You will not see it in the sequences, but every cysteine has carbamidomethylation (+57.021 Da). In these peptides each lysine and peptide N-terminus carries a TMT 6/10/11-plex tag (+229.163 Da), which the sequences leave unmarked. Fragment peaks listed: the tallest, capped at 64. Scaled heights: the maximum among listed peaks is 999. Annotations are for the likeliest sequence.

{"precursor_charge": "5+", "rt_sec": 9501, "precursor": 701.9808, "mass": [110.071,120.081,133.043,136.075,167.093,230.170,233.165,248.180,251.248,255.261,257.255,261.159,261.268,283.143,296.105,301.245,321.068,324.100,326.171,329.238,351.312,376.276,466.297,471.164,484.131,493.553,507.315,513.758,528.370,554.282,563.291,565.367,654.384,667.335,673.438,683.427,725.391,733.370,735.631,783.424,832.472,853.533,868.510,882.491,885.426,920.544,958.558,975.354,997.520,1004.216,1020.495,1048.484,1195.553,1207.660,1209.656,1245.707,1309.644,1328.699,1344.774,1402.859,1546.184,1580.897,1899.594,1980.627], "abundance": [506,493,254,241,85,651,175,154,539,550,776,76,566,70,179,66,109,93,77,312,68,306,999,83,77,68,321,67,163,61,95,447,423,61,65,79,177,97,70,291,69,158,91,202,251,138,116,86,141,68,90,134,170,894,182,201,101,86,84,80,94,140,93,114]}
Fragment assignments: 376.276 y1, 507.315 y2, 654.384 y3, 783.424 y4, 882.491 y5, 997.520 y6, 1207.660 y8, 329.238 b1, 466.297 b2, 565.367 b3, 725.391 b4, 885.426 b5, 1048.484 b6, 1195.553 b7, 301.245 a1, 1020.495 a6, 233.165 FI-CO internal, 261.159 FI internal, 296.105 CY-CO internal, 321.068 CC internal, 324.100 CY internal, 326.171 PLD internal, 484.131 CCY internal, 528.370 GLK internal, 554.282 PLDVE internal, 563.291 PTGHGL internal, 683.427 KPLD internal, 110.071 imm H, 120.081 imm F, 133.043 imm C(cam), 136.075 imm Y, 230.170 whole tag
Candidate peptides:
1. VHVCCYFIAPTGHGLKPLDVEFMK (secure, 99%)
Mods: only the fixed ones
Molecular formula: C153[13C]12H256N35[15N]3O39S3
Calculated monoisotopic mass: 3504.8693 Da
Error: -0.5 ppm
Matched intensity: 62%
Bonds covered: 14 of 23
Taxon: Mytilus galloprovincialis
Measured neutral mass: 3504.868 Da

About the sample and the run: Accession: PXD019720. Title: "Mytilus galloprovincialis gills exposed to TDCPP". The origin of the sample is Mytilus galloprovincialis. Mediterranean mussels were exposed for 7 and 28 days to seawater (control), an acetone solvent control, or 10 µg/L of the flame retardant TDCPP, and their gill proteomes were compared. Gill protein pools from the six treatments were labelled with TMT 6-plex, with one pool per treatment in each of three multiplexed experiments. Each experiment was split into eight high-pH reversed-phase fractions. Sample details: run type: fraction series; material: gills; mixed conditions: control, solvent control (acetone) and TDCPP 10 µg/L at 7 and 28 days; extract: high pH reversed-phase peptide fraction; fraction: fraction 8. Digestion enzyme: trypsin. Which instrument? LTQ Orbitrap Elite.